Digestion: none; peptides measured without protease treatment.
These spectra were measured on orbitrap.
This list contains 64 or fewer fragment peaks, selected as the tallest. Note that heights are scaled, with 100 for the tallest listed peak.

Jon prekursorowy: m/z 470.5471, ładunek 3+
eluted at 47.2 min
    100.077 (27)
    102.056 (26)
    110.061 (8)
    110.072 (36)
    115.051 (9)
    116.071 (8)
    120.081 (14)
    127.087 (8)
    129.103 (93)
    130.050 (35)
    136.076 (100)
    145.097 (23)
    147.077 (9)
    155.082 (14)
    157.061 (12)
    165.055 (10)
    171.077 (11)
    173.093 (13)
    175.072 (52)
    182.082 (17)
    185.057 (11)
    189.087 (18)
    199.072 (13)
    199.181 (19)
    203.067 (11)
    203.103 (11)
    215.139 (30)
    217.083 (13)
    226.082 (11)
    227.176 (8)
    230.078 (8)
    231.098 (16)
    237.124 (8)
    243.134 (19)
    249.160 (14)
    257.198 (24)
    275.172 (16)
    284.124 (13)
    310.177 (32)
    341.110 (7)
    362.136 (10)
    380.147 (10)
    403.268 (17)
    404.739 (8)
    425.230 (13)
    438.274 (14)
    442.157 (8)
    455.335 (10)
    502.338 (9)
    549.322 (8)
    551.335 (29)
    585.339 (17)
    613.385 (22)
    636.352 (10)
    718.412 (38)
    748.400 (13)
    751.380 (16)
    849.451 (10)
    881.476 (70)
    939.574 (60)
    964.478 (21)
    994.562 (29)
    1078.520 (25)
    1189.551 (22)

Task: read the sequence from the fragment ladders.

The precursor sits at m/z 470.5471 with charge 3+, so the neutral mass is 1408.619 Da.

y ions read from the C-terminal end; the starting point is water plus a proton (19.018):
y1 182.082: +163.064 = Y
y2 310.177: +128.095 = K
y3 438.274: +128.097 = K
y4 585.339: +147.065 = F
y5 748.400: +163.061 = Y
y6 849.451: +101.051 = T
y7 964.478: +115.027 = D
y8 1078.520: +114.042 = N
What remains between the final y ion and the whole peptide (MH+)? 331.11 = residues left unassigned

Sequence with mass gaps: <gap 331.11>NDTYFKKY.

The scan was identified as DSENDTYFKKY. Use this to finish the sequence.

331.11 = DSE (calculated 331.102)
Calculated mass 1408.615 Da; observed 1408.619 Da.

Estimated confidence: 99%
Peak labels:
102.056,immonium E
120.081,immonium F
136.076,immonium Y
147.077,y(2)-NH3++
175.072,a(2)
182.082,y(1)
185.057,b(2)-H2O
203.067,b(2)
310.177,y(2)
362.136,internal-DTY-H2O
380.147,internal-DTY
425.230,y(6)++
438.274,y(3)
585.339,y(4)
748.400,y(5)
849.451,y(6)
964.478,y(7)
1078.520,y(8)
1189.551,y(9)-H2O